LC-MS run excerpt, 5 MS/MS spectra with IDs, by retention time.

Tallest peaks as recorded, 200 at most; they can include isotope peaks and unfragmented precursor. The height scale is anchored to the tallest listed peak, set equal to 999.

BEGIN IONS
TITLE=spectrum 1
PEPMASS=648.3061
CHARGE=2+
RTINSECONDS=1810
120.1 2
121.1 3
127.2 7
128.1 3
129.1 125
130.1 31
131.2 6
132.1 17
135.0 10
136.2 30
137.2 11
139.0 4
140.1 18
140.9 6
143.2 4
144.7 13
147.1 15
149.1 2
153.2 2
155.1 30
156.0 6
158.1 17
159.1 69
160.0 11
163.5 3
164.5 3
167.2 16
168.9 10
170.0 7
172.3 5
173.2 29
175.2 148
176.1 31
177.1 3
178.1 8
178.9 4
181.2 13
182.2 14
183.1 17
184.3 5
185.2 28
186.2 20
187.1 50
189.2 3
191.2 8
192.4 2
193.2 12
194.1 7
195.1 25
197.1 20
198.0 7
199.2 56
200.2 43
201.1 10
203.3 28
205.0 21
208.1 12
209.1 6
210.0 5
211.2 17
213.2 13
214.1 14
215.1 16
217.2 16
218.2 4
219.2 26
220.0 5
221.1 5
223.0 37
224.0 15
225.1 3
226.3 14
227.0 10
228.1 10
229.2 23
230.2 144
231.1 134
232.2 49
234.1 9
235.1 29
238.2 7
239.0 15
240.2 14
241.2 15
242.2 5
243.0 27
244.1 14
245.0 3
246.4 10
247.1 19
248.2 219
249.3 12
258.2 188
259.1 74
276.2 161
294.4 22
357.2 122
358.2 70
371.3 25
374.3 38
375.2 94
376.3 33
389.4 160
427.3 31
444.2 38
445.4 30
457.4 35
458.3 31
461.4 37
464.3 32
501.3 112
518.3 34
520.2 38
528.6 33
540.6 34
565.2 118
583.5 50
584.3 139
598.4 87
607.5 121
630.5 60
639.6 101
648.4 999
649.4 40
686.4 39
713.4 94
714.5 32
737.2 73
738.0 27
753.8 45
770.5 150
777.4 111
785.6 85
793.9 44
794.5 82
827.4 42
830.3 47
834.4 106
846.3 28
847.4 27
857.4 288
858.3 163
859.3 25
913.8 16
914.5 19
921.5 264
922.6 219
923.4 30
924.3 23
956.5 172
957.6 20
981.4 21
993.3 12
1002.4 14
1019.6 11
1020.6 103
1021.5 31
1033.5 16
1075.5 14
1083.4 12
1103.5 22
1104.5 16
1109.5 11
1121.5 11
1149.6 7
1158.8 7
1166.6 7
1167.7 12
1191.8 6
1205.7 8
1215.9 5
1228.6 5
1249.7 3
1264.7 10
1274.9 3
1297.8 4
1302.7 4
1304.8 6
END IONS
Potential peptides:
1. QFVSGPDTAM[+15.9949]AR - 99%
Elemental formula: C54H86N16O19S
Calculated mass: 1294.5976 Da
Precursor error: +0.0 ppm
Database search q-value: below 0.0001
Stretches of unproven order: P6-D7, A9-A11
Identified fragments:
- F immonium, 120.1
- y1-17, 158.1
- y1, 175.2
- y2-17, 229.2
- a2, 248.2
- b2-18, 258.2
- b2, 276.2
- b3-18, 357.2
- b3, 375.2
- y7^2, 389.4
- b4-18, 444.2
- y9^2, 461.4
- y4, 464.3
- b5-18, 501.3
- y5, 565.2
- y11^2, 584.3
- parent-18^2, 639.6
- b7-18, 713.4
- b7-18+i, 714.5
- y7, 777.4
- y8, 834.4
- y9, 921.5
- y10, 1020.6
- y10+i, 1021.5
- b10-17, 1033.5
- b11-18, 1103.5
- b11, 1121.5
- y11-18, 1149.6

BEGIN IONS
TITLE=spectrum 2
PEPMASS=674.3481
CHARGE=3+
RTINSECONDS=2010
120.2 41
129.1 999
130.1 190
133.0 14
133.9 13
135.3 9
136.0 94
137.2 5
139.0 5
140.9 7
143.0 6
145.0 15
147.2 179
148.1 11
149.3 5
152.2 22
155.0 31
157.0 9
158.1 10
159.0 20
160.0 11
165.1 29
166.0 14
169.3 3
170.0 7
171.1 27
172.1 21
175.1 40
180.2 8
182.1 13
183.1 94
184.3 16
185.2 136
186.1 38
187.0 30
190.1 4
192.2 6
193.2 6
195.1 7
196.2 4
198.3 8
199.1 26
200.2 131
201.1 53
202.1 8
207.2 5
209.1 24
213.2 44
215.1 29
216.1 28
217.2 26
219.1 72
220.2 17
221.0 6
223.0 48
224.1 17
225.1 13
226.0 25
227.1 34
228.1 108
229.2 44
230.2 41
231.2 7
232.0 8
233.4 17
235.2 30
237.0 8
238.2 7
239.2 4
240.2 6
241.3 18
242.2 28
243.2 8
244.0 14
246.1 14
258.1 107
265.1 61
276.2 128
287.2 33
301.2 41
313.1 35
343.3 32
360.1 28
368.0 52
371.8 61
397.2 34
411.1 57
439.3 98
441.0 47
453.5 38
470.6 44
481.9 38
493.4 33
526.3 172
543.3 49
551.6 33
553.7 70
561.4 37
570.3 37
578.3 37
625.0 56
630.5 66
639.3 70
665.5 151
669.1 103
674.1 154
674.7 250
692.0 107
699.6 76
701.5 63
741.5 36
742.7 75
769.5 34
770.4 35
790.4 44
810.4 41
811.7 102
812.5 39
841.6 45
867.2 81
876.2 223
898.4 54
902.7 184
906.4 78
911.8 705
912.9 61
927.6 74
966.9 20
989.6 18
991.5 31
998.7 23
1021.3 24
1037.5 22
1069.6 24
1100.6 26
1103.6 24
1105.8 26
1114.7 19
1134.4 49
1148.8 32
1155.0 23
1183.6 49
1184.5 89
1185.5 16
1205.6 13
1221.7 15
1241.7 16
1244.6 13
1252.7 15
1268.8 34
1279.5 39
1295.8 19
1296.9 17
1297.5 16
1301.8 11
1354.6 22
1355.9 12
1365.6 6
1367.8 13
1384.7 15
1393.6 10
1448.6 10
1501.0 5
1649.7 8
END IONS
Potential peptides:
1. AKAEADRLIENGNISYEK - 99%
Elemental formula: C86H141N25O31
Calculated mass: 2020.0225 Da
Precursor error: -0.0 ppm
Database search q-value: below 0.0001
Stretches of unproven order: A1-K2, A5-R7, L8-N11
Identified fragments:
- y1-18, 129.1
- y1, 147.2
- b2-17, 183.1
- b2, 200.2
- y2-18, 258.1
- y2, 276.2
- b7^2, 371.8
- y3, 439.3
- y4, 526.3
- y5, 639.3
- b13^2, 692.0
- y7, 810.4
- y14^2, 811.7
- y15-18^2, 867.2
- y15^2, 876.2
- y16-18^2, 902.7
- y16^2, 911.8
- b12, 1268.8

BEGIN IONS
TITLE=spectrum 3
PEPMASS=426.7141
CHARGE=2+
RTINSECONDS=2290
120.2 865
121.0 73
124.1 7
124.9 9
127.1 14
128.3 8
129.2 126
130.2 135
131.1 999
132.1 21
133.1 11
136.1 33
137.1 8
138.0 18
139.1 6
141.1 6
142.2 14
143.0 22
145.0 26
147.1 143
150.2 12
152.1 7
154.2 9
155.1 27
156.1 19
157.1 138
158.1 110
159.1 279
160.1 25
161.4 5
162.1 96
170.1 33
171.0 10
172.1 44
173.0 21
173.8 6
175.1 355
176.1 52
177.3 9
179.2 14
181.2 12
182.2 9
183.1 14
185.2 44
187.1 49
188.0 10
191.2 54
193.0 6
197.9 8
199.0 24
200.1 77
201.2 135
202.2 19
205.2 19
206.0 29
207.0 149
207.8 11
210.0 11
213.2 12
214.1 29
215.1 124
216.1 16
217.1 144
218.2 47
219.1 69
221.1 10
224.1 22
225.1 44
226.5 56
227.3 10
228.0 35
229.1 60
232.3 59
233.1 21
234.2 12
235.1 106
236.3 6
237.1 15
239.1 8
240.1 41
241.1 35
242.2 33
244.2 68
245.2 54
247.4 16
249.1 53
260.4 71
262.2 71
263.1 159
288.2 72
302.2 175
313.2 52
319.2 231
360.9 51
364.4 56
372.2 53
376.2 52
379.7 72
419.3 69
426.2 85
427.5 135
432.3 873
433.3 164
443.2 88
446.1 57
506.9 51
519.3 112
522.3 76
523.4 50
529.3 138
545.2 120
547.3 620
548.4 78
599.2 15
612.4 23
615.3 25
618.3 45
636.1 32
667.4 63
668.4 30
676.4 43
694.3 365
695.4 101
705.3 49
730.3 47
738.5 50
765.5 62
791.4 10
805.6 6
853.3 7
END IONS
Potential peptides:
1. SAFDLSGR - 99%
Elemental formula: C36H57N11O13
Calculated mass: 851.4137 Da
Precursor error: -0.1 ppm
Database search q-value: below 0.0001
Stretches of unproven order: S1-A2
Identified fragments:
- F immonium, 120.2
- a2, 131.1
- y1-18, 157.1
- b2, 159.1
- y1, 175.1
- y2-18, 214.1
- y2-17, 215.1
- y4^2, 217.1
- y2, 232.3
- b3-18, 288.2
- y3-17, 302.2
- y3, 319.2
- y4, 432.3
- y4+i, 433.3
- y5-18, 529.3
- y5, 547.3
- y5+i, 548.4
- y6-18, 676.4
- y6, 694.3
- y6+i, 695.4

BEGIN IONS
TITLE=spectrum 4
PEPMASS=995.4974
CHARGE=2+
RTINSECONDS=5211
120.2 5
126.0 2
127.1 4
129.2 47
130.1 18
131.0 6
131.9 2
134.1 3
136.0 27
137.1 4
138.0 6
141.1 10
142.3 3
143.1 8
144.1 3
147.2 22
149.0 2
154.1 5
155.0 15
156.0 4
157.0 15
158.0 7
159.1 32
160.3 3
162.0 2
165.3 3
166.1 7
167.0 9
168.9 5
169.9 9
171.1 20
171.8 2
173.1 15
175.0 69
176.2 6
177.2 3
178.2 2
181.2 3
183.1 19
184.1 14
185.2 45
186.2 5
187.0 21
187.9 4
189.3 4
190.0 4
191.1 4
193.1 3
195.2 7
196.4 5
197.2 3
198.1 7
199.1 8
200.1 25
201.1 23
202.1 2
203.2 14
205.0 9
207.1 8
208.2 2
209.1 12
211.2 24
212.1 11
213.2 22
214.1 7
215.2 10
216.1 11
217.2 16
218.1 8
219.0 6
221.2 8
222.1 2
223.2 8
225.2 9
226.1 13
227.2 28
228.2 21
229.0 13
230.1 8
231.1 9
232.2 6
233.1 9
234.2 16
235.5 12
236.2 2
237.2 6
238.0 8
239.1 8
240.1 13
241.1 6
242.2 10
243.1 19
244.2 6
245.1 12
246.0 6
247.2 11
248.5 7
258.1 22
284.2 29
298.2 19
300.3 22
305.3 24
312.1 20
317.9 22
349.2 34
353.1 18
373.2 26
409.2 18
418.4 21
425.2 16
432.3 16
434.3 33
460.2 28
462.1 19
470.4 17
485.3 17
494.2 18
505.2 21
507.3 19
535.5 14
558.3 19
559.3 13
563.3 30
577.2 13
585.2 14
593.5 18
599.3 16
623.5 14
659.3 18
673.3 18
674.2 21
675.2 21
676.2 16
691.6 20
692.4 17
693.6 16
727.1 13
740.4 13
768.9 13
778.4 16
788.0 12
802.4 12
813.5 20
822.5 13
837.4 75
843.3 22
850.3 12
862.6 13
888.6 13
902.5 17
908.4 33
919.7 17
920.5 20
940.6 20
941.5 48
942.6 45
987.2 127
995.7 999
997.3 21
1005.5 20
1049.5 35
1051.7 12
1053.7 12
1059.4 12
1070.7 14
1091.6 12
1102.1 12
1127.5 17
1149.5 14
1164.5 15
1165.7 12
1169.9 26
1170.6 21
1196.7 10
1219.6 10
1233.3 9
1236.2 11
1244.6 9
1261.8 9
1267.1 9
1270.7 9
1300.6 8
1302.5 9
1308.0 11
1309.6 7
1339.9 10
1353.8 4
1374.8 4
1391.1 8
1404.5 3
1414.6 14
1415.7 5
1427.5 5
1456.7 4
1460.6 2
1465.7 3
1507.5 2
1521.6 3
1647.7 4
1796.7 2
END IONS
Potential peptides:
1. RAEIAGEVDEVEEQLFR - 99%
Elemental formula: C85H136N24O31
Calculated mass: 1988.9803 Da
Precursor error: -0.0 ppm
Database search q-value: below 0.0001
Stretches of unproven order: R1-I4, A5-V8, V11-E13, Q14-F16
Identified fragments:
- F immonium, 120.2
- a1, 129.2
- y1-18, 157.0
- y1, 175.0
- a2, 200.1
- b2-17, 211.2
- b4, 470.4
- y4, 563.3
- y7, 920.5
- b9, 941.5
- y8, 1049.5
- y9, 1164.5
- b13, 1427.5

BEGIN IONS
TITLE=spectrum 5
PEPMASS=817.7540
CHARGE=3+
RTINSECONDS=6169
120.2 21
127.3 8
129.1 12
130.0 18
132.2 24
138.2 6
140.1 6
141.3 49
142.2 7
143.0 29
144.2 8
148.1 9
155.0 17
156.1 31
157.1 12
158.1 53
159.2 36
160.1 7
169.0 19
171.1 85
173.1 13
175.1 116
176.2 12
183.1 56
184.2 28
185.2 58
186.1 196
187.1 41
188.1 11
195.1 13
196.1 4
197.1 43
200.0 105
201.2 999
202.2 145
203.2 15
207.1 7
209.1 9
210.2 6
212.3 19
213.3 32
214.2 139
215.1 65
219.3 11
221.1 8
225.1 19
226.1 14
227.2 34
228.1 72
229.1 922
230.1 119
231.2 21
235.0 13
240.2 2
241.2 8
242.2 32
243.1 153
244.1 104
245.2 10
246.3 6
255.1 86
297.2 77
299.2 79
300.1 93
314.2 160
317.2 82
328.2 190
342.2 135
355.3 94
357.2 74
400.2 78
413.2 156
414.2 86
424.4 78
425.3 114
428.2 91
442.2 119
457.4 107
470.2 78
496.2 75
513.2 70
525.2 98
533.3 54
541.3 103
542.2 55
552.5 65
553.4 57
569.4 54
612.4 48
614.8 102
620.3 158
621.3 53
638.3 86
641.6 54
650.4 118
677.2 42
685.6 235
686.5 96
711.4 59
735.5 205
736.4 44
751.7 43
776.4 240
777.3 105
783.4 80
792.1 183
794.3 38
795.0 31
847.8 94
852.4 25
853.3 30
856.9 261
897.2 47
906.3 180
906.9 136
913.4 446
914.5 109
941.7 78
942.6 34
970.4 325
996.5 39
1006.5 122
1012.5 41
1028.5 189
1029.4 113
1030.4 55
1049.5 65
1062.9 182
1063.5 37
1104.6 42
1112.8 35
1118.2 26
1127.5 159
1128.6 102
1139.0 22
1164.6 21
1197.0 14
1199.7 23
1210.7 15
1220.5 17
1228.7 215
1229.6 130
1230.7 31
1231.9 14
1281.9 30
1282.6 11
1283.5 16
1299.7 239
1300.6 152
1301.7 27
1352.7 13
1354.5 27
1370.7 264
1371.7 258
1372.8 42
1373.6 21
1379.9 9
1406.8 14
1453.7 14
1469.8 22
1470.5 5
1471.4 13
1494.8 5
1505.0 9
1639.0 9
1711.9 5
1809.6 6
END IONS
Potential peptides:
1. DLVNAGAVELVAATVDHGVSSEAAR - 99%
Elemental formula: C103H171N31O38
Calculated mass: 2450.2401 Da
Precursor error: +0.0 ppm
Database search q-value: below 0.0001
Stretches of unproven order: D1-L2, G18-V19, S21-E22
Identified fragments:
- y1-17, 158.1
- y1, 175.1
- a2, 201.2
- b2, 229.1
- y3-18, 299.2
- a3 or y3-17, 300.1
- y3, 317.2
- b3, 328.2
- b4-17, 425.3
- b4, 442.2
- y9^2, 457.4
- b5-17, 496.2
- b5, 513.2
- y5, 533.3
- b11^2, 541.3
- b13^2, 612.4
- y12^2, 614.8
- y6, 620.3
- y6+i, 621.3
- y13^2, 650.4
- y15^2, 735.5
- y8, 776.4
- y8+i, 777.3
- y16^2, 792.1
- b9-17, 852.4
- y17^2, 856.9
- y18^2, 906.3
- y9, 913.4
- y9+i, 914.5
- y19^2, 941.7
- y20^2, 970.4
- y10, 1028.5
- y10+i, 1029.4
- y22^2, 1062.9
- b11-18, 1063.5
- y11, 1127.5
- y11+i, 1128.6
- b24^2, 1139.0
- y12, 1228.7
- y12+i, 1229.6
- y13, 1299.7
- y13+i, 1300.6
- y14, 1370.7
- y14+i, 1371.7
- y15, 1469.8
- y17, 1711.9

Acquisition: The specimen is from Mycolicibacterium smegmatis. Enzymatic digestion was performed using trypsin. The instrument in this experiment was Orbitrap Fusion. Low-resolution MS/MS; allow 0.5 m/z on fragment masses.